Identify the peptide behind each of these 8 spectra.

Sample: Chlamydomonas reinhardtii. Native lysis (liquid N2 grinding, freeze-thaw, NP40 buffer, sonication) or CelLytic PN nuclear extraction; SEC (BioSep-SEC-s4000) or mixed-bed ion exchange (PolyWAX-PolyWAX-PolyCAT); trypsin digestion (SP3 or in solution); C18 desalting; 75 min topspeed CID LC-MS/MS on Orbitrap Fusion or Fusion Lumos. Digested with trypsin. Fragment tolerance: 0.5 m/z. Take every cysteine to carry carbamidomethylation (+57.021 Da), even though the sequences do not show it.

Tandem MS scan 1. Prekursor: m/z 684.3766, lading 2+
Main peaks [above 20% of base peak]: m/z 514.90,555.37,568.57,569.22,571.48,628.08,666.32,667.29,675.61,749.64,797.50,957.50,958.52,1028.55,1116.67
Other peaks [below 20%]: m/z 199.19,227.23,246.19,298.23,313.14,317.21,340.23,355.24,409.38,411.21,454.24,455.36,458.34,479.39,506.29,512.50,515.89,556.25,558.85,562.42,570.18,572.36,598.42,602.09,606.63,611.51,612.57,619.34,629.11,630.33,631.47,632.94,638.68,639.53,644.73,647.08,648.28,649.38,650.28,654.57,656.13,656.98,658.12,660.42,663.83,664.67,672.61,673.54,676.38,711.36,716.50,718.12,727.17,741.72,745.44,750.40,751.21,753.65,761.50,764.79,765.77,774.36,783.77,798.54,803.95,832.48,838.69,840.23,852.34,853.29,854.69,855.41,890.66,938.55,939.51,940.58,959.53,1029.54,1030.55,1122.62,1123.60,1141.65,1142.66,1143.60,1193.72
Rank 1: ILLACIETHAAR
Confidence in the match: almost certain, 99%
Mods: only the fixed ones
Formula: C59H102N18O17S
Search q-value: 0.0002
Protein: tRNA (guanine(26)-N(2))-dimethyltransferase (CHLRE_10g422000v5, A0A2K3D992)
Fragment annotation: 571.48 -> b5 or y10 2+; 957.50 -> y8; 1028.55 -> y9; 514.90 -> y9 2+; 666.32 -> y6-H2O or b6-H2O; 628.08 -> y11 2+; 958.52 -> y8 iso1; 675.61 -> parent-H2O 2+; 797.50 -> y7; 555.37 -> y5; 1029.54 -> y9 iso1; 798.54 -> y7 iso1; 479.39 -> y8 2+; 1141.65 -> y10; 454.24 -> y4; 556.25 -> y5 iso1; 227.23 -> b2; 340.23 -> b3; 1123.60 -> y10-H2O; 317.21 -> y3; 1193.72 -> b11; 246.19 -> y2; 1122.62 -> b10; 455.36 -> y4 iso1; 199.19 -> a2

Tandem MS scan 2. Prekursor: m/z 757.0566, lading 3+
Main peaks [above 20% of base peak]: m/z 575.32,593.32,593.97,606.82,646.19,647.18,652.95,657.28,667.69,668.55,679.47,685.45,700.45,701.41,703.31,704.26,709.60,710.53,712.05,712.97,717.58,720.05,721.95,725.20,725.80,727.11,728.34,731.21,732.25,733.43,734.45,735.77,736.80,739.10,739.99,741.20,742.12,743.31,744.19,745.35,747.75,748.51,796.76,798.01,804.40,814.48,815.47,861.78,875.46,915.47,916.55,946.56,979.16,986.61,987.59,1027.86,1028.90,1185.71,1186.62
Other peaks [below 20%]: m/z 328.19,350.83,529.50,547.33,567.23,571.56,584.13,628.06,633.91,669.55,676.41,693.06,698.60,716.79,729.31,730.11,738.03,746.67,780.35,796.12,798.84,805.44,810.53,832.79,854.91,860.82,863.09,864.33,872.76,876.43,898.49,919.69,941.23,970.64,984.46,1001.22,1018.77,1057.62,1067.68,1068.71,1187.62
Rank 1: SQSEDKPVVNGAAATNPAGTAKR
Confidence in the match: almost certain, 99%
Mods: none
Formula: C93H157N31O35
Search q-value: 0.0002
Protein: Uncharacterized protein (CHLRE_06g289950v5, A0A2K3DQ74)
Fragment annotation: 700.45 -> y7; 1185.71 -> y13; 1027.86 -> y21 2+; 593.32 -> y13 2+; 1186.62 -> y13 iso1; 798.01 -> y17 2+; 701.41 -> y7 iso1; 915.47 -> y9; 728.34 -> b15 2+ or y22 3+; 814.48 -> y8; 986.61 -> y10; 606.82 -> b12 2+; 571.56 -> b11 2+; 970.64 -> b9; 1057.62 -> y11; 984.46 -> b21 2+ or y20 2+; 529.50 -> y11 2+; 547.33 -> b5; 919.69 -> y19 2+

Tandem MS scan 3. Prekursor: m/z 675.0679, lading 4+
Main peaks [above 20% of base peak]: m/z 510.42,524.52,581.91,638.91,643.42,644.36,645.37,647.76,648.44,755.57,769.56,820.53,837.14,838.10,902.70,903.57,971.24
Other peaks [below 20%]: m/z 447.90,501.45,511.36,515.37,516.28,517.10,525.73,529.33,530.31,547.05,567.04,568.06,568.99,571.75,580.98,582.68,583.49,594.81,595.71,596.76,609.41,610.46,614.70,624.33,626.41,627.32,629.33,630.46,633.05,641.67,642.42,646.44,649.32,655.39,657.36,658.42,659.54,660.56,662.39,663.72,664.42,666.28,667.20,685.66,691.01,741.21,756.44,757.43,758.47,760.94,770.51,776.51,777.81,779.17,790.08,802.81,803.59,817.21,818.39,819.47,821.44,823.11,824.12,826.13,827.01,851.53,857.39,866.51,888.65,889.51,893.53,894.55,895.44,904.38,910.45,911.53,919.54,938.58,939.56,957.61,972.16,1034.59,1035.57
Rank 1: LRETYCSHIGYEYMHIPERDK
Confidence in the match: almost certain, 99%
Mods: only the fixed ones
Formula: C118H177N33O36S2
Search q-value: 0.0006
Protein: 2-oxoglutarate dehydrogenase, mitochondrial (CHLRE_12g537200v5, A0A2K3D581)
Fragment annotation: 644.36 -> y5; 647.76 -> b15 3+; 902.70 -> b14 2+; 837.14 -> b13 2+; 769.56 -> y12 2+; 645.37 -> y5 iso1; 524.52 -> b8 2+; 971.24 -> b15 2+; 755.57 -> b12 2+; 826.13 -> y13 2+; 580.98 -> b9 2+; 757.43 -> y6; 894.55 -> y7 or y14 2+; 626.41 -> y5-H2O; 685.66 -> b16 3+; 758.47 -> y6 iso1; 910.45 -> b7

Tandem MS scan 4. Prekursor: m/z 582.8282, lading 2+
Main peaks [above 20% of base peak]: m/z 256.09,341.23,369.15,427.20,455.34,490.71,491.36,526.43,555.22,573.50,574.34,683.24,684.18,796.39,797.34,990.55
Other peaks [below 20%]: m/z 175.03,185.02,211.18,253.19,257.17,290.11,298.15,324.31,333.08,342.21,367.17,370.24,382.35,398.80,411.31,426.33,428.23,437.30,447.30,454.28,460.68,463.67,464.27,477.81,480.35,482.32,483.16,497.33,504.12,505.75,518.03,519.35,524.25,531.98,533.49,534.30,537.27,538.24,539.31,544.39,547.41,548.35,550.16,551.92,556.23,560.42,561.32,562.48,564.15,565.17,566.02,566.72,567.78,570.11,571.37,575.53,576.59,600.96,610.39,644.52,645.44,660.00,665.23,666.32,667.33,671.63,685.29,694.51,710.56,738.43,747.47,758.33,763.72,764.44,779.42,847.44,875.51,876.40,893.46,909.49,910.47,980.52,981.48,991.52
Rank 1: IAALLQQHDR
Confidence in the match: almost certain, 99%
Mods: none
Formula: C50H85N17O15
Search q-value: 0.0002
Fragment annotation: 490.71 -> y8 2+; 683.24 -> y5; 796.39 -> y6; 526.43 -> y9 2+; 555.22 -> y4; 455.34 -> y7 2+; 369.15 -> b4; 256.09 -> b3; 797.34 -> y6 iso1; 684.18 -> y5 iso1; 427.20 -> y3; 341.23 -> a4; 990.55 -> b9; 909.49 -> y7; 980.52 -> y8; 482.32 -> b5; 290.11 -> y2; 875.51 -> b8; 556.23 -> y4 iso1; 666.32 -> y5-NH3; 185.02 -> b2; 981.48 -> y8 iso1; 398.80 -> y6 2+; 454.28 -> a5; 610.39 -> b6; 910.47 -> y7 iso1; 175.03 -> y1; 464.27 -> b5-H2O; 991.52 -> b9 iso1; 483.16 -> b5 iso1; 876.40 -> b8 iso1; 738.43 -> b7; 370.24 -> b4 iso1; 537.27 -> y4-H2O; 667.33 -> y5-NH3 iso1; 428.23 -> y3 iso1

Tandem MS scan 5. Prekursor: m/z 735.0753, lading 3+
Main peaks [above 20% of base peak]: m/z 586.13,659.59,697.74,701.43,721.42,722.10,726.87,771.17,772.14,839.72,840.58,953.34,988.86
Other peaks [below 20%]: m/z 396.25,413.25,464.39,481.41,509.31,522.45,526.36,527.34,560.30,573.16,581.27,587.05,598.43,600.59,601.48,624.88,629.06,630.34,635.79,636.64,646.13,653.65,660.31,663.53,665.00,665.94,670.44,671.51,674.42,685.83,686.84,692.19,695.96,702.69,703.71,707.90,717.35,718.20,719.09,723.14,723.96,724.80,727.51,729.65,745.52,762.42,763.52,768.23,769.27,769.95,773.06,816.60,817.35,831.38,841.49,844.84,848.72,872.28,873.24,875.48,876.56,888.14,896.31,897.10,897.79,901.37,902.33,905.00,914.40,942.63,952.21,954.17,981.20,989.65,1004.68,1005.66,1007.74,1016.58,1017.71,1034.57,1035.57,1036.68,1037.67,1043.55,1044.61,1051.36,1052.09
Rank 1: LNANIHVIERPGGPQVIYGR
Confidence in the match: almost certain, 99%
Mods: none
Formula: C98H159N31O27
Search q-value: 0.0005
Fragment annotation: 839.72 -> y15 2+; 771.17 -> y14 2+; 659.59 -> y18 3+; 988.86 -> y18 2+; 953.34 -> y17 2+; 721.42 -> y13 2+; 600.59 -> y11 2+; 896.31 -> y16 2+ or b17-H2O 2+; 665.00 -> y12 2+; 663.53 -> b6; 762.42 -> b7; 1043.55 -> y10; 413.25 -> b4; 526.36 -> b5; 1044.61 -> y10 iso1; 1004.68 -> b9; 763.52 -> b7 iso1; 1005.66 -> b9 iso1; 875.48 -> b8

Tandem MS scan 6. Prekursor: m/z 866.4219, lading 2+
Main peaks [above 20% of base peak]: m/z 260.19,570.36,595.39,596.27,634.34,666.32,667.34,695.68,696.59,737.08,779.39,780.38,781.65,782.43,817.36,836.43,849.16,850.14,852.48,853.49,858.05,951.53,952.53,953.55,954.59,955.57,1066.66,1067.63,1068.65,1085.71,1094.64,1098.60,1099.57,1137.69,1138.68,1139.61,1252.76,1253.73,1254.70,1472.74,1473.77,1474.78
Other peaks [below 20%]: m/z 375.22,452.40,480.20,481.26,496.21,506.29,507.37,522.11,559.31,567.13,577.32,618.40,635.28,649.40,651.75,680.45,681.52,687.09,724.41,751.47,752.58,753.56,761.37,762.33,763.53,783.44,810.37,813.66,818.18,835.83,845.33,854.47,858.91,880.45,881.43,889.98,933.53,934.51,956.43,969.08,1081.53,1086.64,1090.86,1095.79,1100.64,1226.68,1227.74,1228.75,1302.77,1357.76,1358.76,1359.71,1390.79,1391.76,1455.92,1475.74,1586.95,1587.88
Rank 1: VAGDHDAITAFQMDIK
Confidence in the match: almost certain, 99%
Mods: none
Formula: C75H118N20O25S
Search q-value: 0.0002
Fragment annotation: 781.65 -> y14 2+ or y6; 953.55 -> y8; 779.39 -> b8; 695.68 -> y12 2+; 817.36 -> y15 2+; 666.32 -> b7; 852.48 -> y7; 1137.69 -> y10; 595.39 -> b6; 1252.76 -> y11; 853.49 -> y7 iso1; 1066.66 -> y9; 1098.60 -> b11; 1472.74 -> b14; 634.34 -> y5; 951.53 -> b10; 260.19 -> y2; 480.20 -> b5; 933.53 -> b10-H2O; 506.29 -> y4; 452.40 -> a5; 375.22 -> y3; 761.37 -> b8-H2O; 880.45 -> b9; 1226.68 -> b12; 751.47 -> a8; 1357.76 -> b13; 577.32 -> b6-H2O

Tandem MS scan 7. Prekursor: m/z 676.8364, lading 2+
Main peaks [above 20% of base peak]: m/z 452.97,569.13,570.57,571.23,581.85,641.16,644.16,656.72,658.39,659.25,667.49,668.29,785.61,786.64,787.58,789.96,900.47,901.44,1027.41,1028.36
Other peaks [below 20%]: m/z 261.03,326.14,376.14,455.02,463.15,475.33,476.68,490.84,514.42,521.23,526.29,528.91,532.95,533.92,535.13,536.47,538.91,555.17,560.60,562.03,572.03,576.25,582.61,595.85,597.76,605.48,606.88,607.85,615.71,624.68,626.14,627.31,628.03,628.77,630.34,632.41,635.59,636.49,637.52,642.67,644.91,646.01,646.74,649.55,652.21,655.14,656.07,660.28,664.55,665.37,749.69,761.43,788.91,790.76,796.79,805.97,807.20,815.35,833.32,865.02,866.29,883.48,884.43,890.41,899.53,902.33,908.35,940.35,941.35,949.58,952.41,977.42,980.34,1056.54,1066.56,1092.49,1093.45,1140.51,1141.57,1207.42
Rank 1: VLLSGCM[Oxidation]LSGGSR
Confidence in the match: almost certain, 99%
Mods: oxidation on M7
Formula: C54H97N17O19S2
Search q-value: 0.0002
Protein: G8 domain-containing protein (CHLRE_06g279700v5, A0A2K3DPJ3)
Fragment annotation: 570.57 -> y11 2+; 668.29 -> parent-H2O 2+; 1027.41 -> y10; 1028.36 -> y10 iso1; 940.35 -> y9; 463.15 -> y5; 627.31 -> y12 2+; 376.14 -> y4; 1140.51 -> y11; 576.25 -> y6; 890.41 -> b8; 941.35 -> y9 iso1; 514.42 -> y10 2+; 326.14 -> b3; 977.42 -> b9; 883.48 -> y8; 1141.57 -> y11 iso1; 630.34 -> b6; 866.29 -> y8-NH3

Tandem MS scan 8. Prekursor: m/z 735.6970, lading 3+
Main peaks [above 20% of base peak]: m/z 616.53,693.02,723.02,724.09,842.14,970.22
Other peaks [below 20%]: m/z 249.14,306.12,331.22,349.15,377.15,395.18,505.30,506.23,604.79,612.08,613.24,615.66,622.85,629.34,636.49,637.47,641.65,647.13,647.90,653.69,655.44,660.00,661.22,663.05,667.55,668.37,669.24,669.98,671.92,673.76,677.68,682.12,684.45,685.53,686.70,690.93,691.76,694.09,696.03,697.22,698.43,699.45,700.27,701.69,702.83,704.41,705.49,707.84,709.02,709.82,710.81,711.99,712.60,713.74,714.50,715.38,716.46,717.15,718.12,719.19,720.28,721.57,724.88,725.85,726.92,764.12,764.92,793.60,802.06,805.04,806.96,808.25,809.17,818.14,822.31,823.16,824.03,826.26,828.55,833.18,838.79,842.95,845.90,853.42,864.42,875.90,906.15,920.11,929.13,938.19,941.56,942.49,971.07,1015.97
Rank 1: EHGAKPGSGGPASAQNEAIDRR
Confidence in the match: almost certain, 99%
Mods: none
Formula: C89H145N33O33
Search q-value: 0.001
Fragment annotation: 842.14 -> y17 2+; 724.09 -> b16 2+; 693.02 -> y13 2+; 970.22 -> y20 2+; 929.13 -> b20-H2O 2+; 906.15 -> y18 2+; 938.19 -> b20 2+; 721.57 -> y14 2+; 647.13 -> y20 3+; 331.22 -> y2; 395.18 -> b4